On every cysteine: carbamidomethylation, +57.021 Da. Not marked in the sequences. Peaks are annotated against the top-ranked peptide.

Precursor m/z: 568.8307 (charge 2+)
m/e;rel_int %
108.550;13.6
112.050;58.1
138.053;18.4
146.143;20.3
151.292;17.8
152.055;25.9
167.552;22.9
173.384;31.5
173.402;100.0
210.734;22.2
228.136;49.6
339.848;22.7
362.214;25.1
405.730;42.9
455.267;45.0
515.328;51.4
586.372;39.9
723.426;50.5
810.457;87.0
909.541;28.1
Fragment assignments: 810.46: y8, 515.33: y5, 723.43: y7, 228.14: b3, 455.27: y9++, 405.73: y8++, 586.37: y6, 909.54: y9, 362.21: y7++
Sequence: GGLVSHAAVVAR
Posterior probability: 90%
Modifications: none | Chemical formula: C49H85N17O14 | Error: +0.6 ppm | Intensity explained: 54% | Cleavages seen: 5 of 11 | Precursor neutral mass: 1135.647 Da | Residues whose order the peaks leave open: G1-L3, A8-R12

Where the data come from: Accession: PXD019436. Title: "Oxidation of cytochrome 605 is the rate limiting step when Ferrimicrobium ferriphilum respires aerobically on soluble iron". Sample from Ferrimicrobium acidiphilum DSM 19497. Sample conditions: run type: fraction series; strain: DSM 19497; material: cells; fraction: basic reverse phase fraction 08. Digest: trypsin. Precursors were fragmented using HCD; instrument: Orbitrap Fusion.